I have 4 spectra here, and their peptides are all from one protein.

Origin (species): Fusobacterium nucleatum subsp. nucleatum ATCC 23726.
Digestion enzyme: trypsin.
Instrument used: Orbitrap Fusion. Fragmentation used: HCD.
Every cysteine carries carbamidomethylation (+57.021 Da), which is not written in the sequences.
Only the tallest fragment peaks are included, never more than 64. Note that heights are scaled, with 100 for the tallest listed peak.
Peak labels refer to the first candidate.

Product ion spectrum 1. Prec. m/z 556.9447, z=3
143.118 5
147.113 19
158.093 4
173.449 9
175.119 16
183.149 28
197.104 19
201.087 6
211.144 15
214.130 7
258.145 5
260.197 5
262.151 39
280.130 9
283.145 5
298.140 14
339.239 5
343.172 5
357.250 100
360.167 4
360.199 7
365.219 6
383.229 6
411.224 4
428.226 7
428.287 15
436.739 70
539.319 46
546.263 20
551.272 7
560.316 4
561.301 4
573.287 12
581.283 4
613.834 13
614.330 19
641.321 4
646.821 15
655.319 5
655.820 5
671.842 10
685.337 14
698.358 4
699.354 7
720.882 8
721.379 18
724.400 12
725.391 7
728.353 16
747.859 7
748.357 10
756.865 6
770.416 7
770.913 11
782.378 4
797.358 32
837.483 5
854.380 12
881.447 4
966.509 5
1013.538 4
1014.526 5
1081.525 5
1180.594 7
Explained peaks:
  175.12 y1 +R
  360.20 y3 +AN
  546.26 y5 +GE
  436.74 y8++ +GIR
  573.29 y11++ +GTD
  646.82 y12++ +F
  728.35 y13++ +Y
  214.13 b2 +GR
  581.28 b5 +YFG
  797.36 b7 +TD
  854.38 b8 +G
  1180.59 b11 +IRG
  655.32 b12++ +E
  747.86 b14++ +AN
  158.09 y1-NH3
  343.17 y3-NH3
  685.34 y6-NH3
  428.23 y8-NH3++
  197.10 b2-NH3
  360.17 b3-NH3
  551.27 parent-NH3+++
  655.82 b12++ isotope
  748.36 b14++ isotope
Likeliest peptide: GRYFGTDGIRGEANR, probability 99%

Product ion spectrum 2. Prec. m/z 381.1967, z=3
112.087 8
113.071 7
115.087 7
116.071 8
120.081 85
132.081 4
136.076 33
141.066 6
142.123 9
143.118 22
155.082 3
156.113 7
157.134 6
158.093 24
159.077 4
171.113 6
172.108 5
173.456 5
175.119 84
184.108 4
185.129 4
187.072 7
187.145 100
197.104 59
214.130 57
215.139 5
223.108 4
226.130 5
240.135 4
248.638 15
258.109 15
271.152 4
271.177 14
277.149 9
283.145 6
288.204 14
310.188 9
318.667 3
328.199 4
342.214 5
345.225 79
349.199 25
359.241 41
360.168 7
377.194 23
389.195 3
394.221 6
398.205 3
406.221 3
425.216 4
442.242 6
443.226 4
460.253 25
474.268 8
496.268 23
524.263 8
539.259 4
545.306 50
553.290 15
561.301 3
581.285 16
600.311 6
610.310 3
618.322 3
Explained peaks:
  175.12 y1 +R
  288.20 y2 +I
  345.23 y3 +G
  460.25 y4 +D
  561.30 y5 +T
  618.32 y6 +G
  214.13 b2 +GR
  377.19 b3 +Y
  524.26 b4 +F
  581.29 b5 +G
  158.09 y1-NH3
  271.18 y2-NH3
  328.20 y3-NH3
  442.24 y4-H2O
  443.23 y4-NH3
  600.31 y6-H2O
  197.10 b2-NH3
  360.17 b3-NH3
  349.20 a3
  496.27 a4
  553.29 a5
  141.07 int GT-H2O
  143.12 int GI-CO
  159.08 int GT
  171.11 int GI
  112.09 imm. R-NH3
  120.08 imm. F
  136.08 imm. Y
Likeliest peptide: GRYFGTDGIR, probability 99%

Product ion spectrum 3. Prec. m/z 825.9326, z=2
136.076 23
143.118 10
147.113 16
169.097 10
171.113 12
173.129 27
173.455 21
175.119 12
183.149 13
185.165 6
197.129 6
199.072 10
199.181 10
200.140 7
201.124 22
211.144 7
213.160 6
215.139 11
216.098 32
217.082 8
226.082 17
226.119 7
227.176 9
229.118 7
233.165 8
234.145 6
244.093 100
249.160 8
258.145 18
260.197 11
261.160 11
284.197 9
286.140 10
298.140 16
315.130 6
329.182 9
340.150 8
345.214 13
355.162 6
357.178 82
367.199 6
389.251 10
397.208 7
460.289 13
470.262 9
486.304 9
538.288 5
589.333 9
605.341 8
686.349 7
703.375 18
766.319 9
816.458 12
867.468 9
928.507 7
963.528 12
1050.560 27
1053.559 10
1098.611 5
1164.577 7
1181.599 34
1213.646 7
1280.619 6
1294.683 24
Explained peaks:
  147.11 y1 +K
  389.25 y3 +NK
  460.29 y4 +A
  589.33 y5 +E
  703.38 y6 +N
  816.46 y7 +I
  963.53 y8 +F
  1050.56 y9 +S
  1181.60 y10 +M
  1294.68 y11 +I
  244.09 b2 +NE
  357.18 b3 +I
  470.26 b4 +I
  686.35 y6-NH3
  1164.58 y10-NH3
  226.08 b2-H2O
  340.15 b3-NH3
  216.10 a2
  329.18 a3
  199.18 int II-CO
  227.18 int II
  233.17 int FI-CO
  261.16 int FI
  315.13 int NEA
Likeliest peptide: NEIIMSFINEANKK, probability 99%

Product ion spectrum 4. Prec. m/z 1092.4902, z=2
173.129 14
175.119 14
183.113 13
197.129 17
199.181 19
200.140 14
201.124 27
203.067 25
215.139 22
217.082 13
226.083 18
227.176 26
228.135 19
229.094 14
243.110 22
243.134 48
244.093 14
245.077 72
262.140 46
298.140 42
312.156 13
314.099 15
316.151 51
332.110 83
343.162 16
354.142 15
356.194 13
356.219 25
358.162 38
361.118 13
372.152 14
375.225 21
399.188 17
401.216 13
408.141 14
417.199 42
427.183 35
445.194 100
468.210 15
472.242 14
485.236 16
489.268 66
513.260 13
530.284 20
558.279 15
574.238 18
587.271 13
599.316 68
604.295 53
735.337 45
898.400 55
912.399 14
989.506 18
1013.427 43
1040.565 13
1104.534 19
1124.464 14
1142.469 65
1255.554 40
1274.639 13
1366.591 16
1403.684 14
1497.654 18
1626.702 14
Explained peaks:
  262.14 y2 +DK
  375.23 y3 +L
  489.27 y4 +N
  604.30 y5 +D
  735.34 y6 +M
  898.40 y7 +Y
  1013.43 y8 +D
  1142.47 y9 +E
  1255.55 y10 +I
  1497.65 y12 +NQ
  1626.70 y13 +E
  201.12 b2 +LS
  316.15 b3 +D
  445.19 b4 +E
  558.28 b5 +I
  472.24 y4-NH3
  587.27 y5-NH3
  1124.46 y9-H2O
  1366.59 y11-NH3
  183.11 b2-H2O
  298.14 b3-H2O
  427.18 b4-H2O
  912.40 b8-NH3
  173.13 a2
  417.20 a4
  530.28 a5
  200.14 int NL-CO
  203.07 int SD
  215.14 int EI-CO
  217.08 int DE-CO
  226.08 int EN-H2O
  228.14 int NL
  243.11 int NQ
  243.13 int EI
  244.09 int EN
  245.08 int DE
  314.10 int SDE-H2O
  332.11 int SDE
  343.16 int DNL
  354.14 int ENQ-H2O
  356.19 int NQI
  358.16 int DEI
  361.12 int MDN
  372.15 int ENQ
  408.14 int EDY
  485.24 int IENQ
Likeliest peptide: LSDEIENQIEDYMDNLDK, probability 99%

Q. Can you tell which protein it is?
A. Phosphoglucosamine mutase (glmM, Q8R6A7).

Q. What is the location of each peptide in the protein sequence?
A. GRYFGTDGIR (2-11), GRYFGTDGIRGEANR (2-16), LSDEIENQIEDYMDNLDK (122-139), NEIIMSFINEANKK (393-406).

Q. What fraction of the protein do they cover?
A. 10% of the protein: 47 of 452 residues.